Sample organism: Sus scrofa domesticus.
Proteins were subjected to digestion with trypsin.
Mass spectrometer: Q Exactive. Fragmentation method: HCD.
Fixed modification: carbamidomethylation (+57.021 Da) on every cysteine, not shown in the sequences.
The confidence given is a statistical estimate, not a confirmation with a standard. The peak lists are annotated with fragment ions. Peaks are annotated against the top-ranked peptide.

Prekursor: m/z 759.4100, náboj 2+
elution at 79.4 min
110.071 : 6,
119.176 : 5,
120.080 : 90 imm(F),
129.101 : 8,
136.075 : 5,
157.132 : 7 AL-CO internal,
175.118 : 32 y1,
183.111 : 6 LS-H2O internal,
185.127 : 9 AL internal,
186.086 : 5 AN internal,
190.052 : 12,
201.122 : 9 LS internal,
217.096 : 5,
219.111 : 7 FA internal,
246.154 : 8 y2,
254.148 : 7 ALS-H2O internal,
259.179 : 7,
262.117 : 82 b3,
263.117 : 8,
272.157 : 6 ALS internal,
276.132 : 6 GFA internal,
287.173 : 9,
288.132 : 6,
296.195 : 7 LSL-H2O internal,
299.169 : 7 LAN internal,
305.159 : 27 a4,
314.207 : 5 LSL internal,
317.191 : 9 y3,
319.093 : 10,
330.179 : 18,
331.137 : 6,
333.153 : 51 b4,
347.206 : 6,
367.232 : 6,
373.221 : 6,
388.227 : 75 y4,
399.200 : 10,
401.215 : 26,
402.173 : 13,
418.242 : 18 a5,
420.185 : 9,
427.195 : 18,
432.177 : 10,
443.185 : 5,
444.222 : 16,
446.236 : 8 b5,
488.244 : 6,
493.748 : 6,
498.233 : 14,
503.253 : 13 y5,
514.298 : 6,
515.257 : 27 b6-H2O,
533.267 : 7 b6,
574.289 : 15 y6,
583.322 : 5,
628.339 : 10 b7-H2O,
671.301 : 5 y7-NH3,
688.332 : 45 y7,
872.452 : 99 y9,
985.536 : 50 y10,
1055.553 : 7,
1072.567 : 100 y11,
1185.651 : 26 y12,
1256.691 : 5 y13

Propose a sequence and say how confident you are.
#1 GGFALSLLANADAAAR: very strong

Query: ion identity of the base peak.
You are looking at y11 at m/z 1072.567, which corresponds to the last 11 residues (SLLANADAAAR), charge 1+.

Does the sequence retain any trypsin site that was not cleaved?
Missed cleavages: none.

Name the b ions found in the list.
b3, b4, b5 and b6.